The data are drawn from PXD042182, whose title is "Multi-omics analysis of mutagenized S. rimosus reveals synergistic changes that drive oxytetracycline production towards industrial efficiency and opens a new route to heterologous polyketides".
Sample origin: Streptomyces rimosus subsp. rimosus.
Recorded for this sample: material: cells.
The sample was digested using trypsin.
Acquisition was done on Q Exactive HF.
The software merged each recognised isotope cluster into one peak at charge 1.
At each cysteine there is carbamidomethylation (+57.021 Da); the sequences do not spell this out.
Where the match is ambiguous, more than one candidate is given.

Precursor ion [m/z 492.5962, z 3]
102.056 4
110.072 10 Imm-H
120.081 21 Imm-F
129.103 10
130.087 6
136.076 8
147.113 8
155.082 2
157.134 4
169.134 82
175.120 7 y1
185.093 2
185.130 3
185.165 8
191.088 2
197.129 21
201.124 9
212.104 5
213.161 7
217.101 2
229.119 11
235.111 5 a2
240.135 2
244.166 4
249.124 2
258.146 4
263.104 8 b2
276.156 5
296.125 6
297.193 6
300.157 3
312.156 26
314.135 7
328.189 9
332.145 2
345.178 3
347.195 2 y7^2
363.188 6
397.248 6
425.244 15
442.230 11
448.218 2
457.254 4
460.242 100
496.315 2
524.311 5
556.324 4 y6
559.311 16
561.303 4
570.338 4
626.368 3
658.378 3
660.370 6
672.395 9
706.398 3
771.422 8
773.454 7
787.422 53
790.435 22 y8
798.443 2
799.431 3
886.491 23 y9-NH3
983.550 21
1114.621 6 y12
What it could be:
1) FDVPGGIPHAVGPGR, probability 90%
Elemental formula: C67H102N20O18; Theoretical neutral mass: 1474.7681 Da; Mass error: -0.9 ppm; Backbone bonds with an ion: 6 of 14; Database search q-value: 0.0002; Protein: ATP-dependent DNA helicase (uvrD3, A0ABY3YZV3); Protein's organism: Streptomyces rimosus; Measured neutral mass: 1474.767 Da; Stretches of unproven order: F1-D2, P4-I7, A10-G14